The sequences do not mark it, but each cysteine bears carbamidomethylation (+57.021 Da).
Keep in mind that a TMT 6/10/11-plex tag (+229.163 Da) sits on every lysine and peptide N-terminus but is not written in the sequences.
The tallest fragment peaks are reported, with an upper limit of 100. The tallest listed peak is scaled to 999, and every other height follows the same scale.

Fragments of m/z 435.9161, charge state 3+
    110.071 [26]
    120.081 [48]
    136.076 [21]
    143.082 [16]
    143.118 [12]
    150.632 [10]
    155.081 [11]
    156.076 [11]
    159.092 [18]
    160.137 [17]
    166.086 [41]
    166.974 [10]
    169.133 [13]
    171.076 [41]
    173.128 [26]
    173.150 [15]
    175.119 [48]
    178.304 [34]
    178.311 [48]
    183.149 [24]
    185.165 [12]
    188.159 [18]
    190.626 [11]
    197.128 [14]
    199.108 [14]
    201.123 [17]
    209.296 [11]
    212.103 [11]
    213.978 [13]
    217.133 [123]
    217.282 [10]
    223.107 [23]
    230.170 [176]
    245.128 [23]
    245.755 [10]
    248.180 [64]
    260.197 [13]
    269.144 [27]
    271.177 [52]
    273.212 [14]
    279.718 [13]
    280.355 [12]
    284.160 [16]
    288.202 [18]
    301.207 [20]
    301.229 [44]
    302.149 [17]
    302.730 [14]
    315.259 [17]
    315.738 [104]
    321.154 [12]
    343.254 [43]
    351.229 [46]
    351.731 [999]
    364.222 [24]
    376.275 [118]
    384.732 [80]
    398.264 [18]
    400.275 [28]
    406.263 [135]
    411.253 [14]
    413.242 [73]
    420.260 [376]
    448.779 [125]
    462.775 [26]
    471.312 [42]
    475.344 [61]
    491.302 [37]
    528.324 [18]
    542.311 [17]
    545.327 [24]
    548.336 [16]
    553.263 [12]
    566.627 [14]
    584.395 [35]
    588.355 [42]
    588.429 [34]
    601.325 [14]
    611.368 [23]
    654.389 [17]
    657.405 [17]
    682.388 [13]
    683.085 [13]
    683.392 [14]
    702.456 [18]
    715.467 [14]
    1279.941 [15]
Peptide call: KDHPFGF
Conf.: 0.70
Competing matches: n/a
Observed mass: 1304.726 Da
Annotation: {"110.071": "imm(H)", "120.081": "imm(F)", "166.086": "y1+", "223.107": "y2+", "230.170": "intact tag", "302.149": "int(PFG)", "351.731": "b2++", "411.253": "b3-H2O++", "420.260": "b3++", "702.456": "b2+"}

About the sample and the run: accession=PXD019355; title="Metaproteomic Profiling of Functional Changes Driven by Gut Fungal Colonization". Sample species: Mus musculus. Conditions of this sample: material: jejunal tissue. The protease used was trypsin. Setup: Orbitrap Fusion Lumos, HCD.